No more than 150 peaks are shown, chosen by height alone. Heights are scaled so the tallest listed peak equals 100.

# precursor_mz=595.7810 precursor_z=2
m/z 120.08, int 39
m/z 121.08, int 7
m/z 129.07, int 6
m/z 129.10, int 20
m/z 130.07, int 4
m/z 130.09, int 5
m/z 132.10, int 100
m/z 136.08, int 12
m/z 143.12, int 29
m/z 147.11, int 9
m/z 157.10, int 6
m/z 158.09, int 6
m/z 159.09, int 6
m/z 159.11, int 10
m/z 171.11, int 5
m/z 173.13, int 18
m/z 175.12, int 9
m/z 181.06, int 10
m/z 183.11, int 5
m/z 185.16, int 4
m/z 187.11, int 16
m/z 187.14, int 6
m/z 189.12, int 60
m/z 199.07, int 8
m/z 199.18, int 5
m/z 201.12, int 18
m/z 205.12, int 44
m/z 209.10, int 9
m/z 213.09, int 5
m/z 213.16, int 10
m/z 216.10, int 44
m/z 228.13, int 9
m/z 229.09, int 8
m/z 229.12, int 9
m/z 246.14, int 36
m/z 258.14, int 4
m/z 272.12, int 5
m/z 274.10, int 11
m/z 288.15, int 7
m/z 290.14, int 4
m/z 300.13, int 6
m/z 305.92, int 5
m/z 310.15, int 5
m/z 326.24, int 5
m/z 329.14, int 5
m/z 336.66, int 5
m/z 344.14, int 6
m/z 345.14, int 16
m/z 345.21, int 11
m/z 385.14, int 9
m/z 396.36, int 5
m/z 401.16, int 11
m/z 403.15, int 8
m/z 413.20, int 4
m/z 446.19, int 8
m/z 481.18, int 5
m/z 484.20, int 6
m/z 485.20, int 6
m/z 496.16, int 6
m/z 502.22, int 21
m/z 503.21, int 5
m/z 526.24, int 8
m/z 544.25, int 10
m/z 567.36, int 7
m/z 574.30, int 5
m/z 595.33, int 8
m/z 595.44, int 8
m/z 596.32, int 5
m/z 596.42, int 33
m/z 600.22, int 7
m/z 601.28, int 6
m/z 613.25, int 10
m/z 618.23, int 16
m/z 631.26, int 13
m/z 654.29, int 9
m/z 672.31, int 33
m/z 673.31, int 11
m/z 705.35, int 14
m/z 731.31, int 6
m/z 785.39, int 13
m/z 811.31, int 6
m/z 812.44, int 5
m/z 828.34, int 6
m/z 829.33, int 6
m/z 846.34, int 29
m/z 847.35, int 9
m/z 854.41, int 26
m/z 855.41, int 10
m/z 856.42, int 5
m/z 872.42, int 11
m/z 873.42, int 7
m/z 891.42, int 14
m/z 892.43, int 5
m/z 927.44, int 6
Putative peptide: SQETGDLDVGGL (0.99)
PTMs: none
Elemental formula: C48H79N13O22
Precursor error: +1.0 ppm
Intensity explained: 36%
Bond coverage: 10 of 11
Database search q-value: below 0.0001
Protein match: Fibulin-1 (FBLN1, P23142)
Position in protein: 147-158
Precursor neutral mass: 1189.547 Da
Peptide ends: one end was not made by the enzyme
Order not fixed by the main ion series: S1-Q2
Peak annotations:
- 132.10: y1+
- 189.12: y2+
- 246.14: y3+
- 345.21: y4+
- 216.10: b2+
- 345.14: b3+
- 446.19: b4+
- 503.21: b5+
- 618.23: b6+
- 731.31: b7+
- 846.34: b8+
- 171.11: y2-H2O+
- 228.13: y3-H2O+
- 199.07: b2-NH3+
- 485.20: b5-H2O+
- 600.22: b6-H2O+
- 828.34: b8-H2O+
- 272.12: DVG internal
- 274.10: TGD internal
- 329.14: DVGG internal
- 344.14: DLD internal
- 401.16: GDLD internal
- 403.15: ETGD internal

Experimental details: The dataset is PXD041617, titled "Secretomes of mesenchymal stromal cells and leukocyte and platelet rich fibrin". The analysed material came from Homo sapiens. The sample: material: L-PRF conditioned medium; extract: conditioned medium, 3 kDa ultrafiltration. Digested with trypsin. Recorded with HCD fragmentation (instrument: LTQ Orbitrap Elite).